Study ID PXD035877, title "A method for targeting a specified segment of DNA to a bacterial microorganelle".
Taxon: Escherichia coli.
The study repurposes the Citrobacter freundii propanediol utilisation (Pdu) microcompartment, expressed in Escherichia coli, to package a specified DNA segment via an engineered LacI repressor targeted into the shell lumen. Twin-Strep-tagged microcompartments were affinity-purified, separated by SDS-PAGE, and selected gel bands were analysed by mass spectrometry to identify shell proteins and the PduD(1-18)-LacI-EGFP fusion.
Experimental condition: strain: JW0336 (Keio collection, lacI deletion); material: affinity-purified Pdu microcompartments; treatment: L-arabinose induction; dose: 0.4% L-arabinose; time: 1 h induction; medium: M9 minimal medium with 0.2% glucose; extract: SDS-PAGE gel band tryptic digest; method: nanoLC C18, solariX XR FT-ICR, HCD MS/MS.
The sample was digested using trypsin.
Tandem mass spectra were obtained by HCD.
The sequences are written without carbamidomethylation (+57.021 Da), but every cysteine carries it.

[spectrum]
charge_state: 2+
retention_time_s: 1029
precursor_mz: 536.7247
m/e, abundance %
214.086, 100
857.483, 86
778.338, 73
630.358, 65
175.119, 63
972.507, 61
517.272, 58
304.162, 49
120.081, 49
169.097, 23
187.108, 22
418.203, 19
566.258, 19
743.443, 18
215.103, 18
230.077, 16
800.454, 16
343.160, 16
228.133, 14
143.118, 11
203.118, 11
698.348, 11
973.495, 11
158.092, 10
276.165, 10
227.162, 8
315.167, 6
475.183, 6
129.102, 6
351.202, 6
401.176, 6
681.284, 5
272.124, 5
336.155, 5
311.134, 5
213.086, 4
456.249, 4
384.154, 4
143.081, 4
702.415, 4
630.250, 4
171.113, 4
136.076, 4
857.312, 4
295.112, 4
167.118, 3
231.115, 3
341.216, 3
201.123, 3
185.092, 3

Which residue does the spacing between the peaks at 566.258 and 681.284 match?
The gap equals 115.026 and corresponds to aspartate (D), which has a residue mass of 115.027.

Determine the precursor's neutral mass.
It is 1071.435 Da, since (m/z − 1.00728) × 2 gives that value.

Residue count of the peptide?
8 residues long.

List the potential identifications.
FM(+15.99)PDFDER 0.99

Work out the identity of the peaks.
120.081 F immonium
158.092 y(1)-NH3+
175.119 y(1)+
231.115 b(2)-CH4SO+
295.112 b(2)+
304.162 y(2)+
401.176 y(3)-H2O+
475.183 internal-PDFD
566.258 y(4)+
681.284 y(5)+
778.338 y(6)+